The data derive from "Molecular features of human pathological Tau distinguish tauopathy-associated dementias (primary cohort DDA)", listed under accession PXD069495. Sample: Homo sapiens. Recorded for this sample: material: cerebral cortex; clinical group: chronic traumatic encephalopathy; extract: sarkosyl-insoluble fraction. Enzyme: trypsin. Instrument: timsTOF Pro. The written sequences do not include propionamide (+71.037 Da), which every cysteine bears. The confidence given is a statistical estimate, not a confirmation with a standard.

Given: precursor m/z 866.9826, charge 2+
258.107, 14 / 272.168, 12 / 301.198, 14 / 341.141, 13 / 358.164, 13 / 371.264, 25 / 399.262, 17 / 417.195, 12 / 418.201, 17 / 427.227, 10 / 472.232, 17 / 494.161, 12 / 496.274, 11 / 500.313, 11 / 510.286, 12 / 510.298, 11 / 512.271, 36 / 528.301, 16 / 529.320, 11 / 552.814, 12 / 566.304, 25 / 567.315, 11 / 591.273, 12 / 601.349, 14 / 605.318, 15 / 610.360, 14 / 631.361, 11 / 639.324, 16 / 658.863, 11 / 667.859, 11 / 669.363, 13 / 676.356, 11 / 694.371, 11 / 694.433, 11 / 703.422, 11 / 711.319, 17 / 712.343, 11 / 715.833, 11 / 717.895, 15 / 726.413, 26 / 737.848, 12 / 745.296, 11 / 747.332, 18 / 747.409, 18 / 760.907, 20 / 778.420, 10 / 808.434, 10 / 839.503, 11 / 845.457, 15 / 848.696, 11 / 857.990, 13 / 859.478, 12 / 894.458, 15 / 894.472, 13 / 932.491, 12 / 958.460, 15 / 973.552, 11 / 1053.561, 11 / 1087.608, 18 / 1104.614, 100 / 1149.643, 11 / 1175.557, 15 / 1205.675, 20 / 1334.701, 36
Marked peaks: y5 (566.304); y6 +Q (694.371); y8 +SI (894.472); y10 +PL (1104.614); y10(2+) (552.814); y11 +T (1205.675); y12 +E (1334.701); y12(2+) (667.859); y14(2+) +SV (760.907); b4 (399.262); b5 +E (528.301); b7 +TP (726.413); b8 +L (839.503); y10-NH3 (1087.608); y12-H2O(2+) (658.863); y15-H2O(2+) (808.434); b5-H2O (510.298); b11-H2O (1149.643); a4 (371.264); a5 (500.313); p-H2O(2+) (857.990); PLSIQA internal (610.360)
Best candidate: VLSVETPLSIQAHPNK - firm, 99%
Theoretical neutral mass: 1731.9519 Da
Explained intensity: 44%
Protein match: Mannose-6-phosphate isomerase (MPI, P34949)
Residues whose order the peaks leave open: V1-L2, S3-V4, S9-I10, A12-K16